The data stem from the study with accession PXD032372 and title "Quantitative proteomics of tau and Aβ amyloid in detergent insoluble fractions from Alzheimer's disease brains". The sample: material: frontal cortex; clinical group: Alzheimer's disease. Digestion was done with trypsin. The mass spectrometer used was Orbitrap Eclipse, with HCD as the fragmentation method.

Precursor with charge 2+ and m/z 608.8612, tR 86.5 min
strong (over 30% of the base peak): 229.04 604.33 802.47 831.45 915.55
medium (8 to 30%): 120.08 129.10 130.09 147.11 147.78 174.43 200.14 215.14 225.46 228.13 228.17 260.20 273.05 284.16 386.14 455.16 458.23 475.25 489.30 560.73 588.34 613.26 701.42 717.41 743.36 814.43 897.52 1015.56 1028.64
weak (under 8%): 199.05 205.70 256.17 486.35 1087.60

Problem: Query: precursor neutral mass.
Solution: 1215.708 Da. Working: subtract the proton mass 1.00728 from the m/z, then multiply by 2.

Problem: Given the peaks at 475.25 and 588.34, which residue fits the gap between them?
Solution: The gap equals 113.09 and corresponds to leucine or isoleucine (L/I), which has a residue mass of 113.08.

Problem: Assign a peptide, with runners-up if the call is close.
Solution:
#1 STILTLIQEAK	almost certain, 99%

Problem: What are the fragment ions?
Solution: 129.10 -> y1-H2O, 130.09 -> y1-NH3, 147.11 -> y1, 200.14 -> y2-H2O, 284.16 -> b3-H2O, 458.23 -> y4-NH3, 475.25 -> y4, 588.34 -> y5, 701.42 -> y6, 802.47 -> y7, 915.55 -> y8, 1028.64 -> y9